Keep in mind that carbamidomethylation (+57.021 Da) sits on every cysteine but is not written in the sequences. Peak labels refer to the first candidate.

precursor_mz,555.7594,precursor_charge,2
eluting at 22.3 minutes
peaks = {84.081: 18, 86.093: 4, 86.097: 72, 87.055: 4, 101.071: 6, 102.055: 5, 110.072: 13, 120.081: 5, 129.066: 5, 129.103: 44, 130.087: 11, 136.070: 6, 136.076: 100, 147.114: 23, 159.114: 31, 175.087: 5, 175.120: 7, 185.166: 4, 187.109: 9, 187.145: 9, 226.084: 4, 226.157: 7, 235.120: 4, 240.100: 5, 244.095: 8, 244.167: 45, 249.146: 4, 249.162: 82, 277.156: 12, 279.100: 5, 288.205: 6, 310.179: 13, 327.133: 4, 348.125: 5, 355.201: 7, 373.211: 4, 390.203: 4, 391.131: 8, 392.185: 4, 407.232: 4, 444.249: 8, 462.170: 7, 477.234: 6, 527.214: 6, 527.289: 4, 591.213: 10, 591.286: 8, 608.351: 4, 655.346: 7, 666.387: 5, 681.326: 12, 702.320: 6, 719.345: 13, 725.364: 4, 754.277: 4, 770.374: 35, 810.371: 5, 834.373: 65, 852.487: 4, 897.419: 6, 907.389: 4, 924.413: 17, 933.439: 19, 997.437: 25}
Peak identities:
* 147.114 = y1
* 244.167 = y2
* 373.211 = y3
* 444.249 = y4
* 591.286 = y5
* 719.345 = y6
* 834.373 = y7
* 997.437 = y8
* 277.156 = b2
* 392.185 = b3
* 129.103 = y1-18
* 130.087 = y1-17
* 226.157 = y2-18
* 355.201 = y3-18
* 527.289 = y5-64
* 655.346 = y6-64
* 702.320 = y6-17
* 770.374 = y7-64
* 933.439 = y8-64
* 249.162 = a2
* 244.095 = int. DQ
* 279.100 = int. YD
* 348.125 = int. M(ox)AE
* 391.131 = int. DQM(ox)
* 462.170 = int. DQM(ox)A
* 84.081 = immonium K-17
* 86.097 = immonium L/I
* 101.071 = immonium Q
* 102.055 = immonium E
* 136.076 = immonium Y
ID: LYDQM(ox)AEPK
Estimated confidence: confident
Other contenders: -
Formula: C48H75N11O17S; Theoretical neutral mass: 1109.5063 Da; Share of listed intensity explained: 74%; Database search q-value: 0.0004; Taxon: Prevotella intermedia
Likely co-fragmented peptide: SVNEGFSGGEK, charge 2, m/z 555.76; its peaks: b2 187.109, y4 390.203, y5 477.234, y7 681.326, y8 810.371, y9 924.413

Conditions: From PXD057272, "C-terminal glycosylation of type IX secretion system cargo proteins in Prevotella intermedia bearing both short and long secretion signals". The sample material stems from Prevotella intermedia ATCC 25611 = DSM 20706. Recorded for this sample: strain: ATCC 25611; medium: brain-heart infusion and tryptic soy broth with hemin, vitamin K and cysteine; time: 24 h growth. Proteolytic enzyme: trypsin. For these measurements the instrument was Orbitrap Fusion Lumos.